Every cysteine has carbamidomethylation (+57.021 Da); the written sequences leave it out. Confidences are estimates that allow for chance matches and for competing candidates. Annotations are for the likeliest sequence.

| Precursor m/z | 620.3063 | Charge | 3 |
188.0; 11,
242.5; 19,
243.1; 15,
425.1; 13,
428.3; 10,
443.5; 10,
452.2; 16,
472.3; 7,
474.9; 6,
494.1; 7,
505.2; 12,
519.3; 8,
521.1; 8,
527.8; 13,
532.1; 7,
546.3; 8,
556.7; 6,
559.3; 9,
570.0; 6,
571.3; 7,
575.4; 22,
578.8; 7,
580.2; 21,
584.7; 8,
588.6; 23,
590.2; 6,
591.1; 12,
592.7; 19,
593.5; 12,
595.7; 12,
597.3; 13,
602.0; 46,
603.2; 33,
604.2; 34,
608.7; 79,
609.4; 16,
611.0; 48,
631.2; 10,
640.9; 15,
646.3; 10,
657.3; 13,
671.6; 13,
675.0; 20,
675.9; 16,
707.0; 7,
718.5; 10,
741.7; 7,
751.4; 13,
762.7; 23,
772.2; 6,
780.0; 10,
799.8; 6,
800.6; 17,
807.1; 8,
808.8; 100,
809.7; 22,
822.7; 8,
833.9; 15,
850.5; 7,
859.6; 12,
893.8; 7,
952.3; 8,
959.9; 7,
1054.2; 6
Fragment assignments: 604.2: y4 | 593.5: y9^2+ | 751.4: y12^2+ +MNA | 808.8: y13^2+ +D | 243.1: b2 +NQ | 592.7: b10^2+ | 799.8: y13-H2O^2+ | 833.9: b14-H2O^2+ | 657.3: y5-H2O or b6-NH3
Candidates, best first:
- NQDMNALRQLADQWR (99%)
Mods: none; Mass error: +3.6 ppm; Intensity explained: 22%; Cleavages seen: 5 of 14; Organism: Trichococcus patagoniensis; Order taken from the database: N1-Q2, M4-A6, L7-L10, D12-R15

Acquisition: The sample derives from Trichococcus patagoniensis. The sample: strain: DSM 18806T; material: cells; treatment: growth at 30 °C; extract: French press lysate, in-gel tryptic digest; fraction: gel slice a. The peptides result from digestion with trypsin. The instrument was LTQ Orbitrap, and the fragmentation method was CID. Fragment m/z values are accurate only to about 0.5.